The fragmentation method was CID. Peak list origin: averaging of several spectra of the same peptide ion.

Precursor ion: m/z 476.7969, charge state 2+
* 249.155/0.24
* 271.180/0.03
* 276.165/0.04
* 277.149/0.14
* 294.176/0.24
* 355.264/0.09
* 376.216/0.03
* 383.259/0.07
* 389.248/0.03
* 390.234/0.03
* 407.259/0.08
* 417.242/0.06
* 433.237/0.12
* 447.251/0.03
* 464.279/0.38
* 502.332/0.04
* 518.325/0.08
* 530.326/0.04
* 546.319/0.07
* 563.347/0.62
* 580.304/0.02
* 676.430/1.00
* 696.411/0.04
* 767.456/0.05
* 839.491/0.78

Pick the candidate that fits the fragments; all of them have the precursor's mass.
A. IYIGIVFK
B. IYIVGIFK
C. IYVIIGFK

Best fit: B
b and y ions matched to peaks: 7 for A, 9 for B and 6 for C.

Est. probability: 0.99
Peak assignments:
249.155 → a_2
276.165 → y_2-H2O
277.149 → b_2
294.176 → y_2
376.216 → YIV internal
383.259 → IVGI internal
389.248 → y_3-H2O
390.234 → b_3
407.259 → y_3
417.242 → VGIF internal
433.237 → YIVG internal
447.251 → y_4-NH3
464.279 → y_4
518.325 → a_5
546.319 → b_5
563.347 → y_5
676.430 → y_6
839.491 → y_7